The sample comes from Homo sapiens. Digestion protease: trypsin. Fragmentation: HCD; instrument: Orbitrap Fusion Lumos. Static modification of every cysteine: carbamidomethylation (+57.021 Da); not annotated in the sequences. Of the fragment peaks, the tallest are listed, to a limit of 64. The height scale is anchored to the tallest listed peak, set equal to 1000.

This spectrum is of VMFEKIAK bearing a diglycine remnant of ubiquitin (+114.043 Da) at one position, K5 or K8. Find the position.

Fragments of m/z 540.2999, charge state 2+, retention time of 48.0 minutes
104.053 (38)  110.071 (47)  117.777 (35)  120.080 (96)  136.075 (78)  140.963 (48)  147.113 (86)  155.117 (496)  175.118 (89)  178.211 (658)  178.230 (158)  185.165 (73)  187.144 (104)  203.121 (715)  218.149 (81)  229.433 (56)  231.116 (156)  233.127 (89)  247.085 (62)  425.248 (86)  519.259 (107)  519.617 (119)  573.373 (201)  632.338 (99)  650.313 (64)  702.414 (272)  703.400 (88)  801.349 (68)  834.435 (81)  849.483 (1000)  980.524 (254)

The observation of y1 at 147.113 and y2 at 218.149 is consistent with K5 and inconsistent with K8. Modified at K5: VMFEK(+114.04)IAK.

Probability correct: 99%
Ion assignments: 104.053 = M immonium; 120.080 = F immonium; 147.113 = y1; 203.121 = a2; 218.149 = y2; 231.116 = b2; 425.248 = y6^2; 519.259 = int. FEK(+114.04); 573.373 = y4; 632.338 = int. FEK(+114.04)I; 702.414 = y5; 849.483 = y6; 980.524 = y7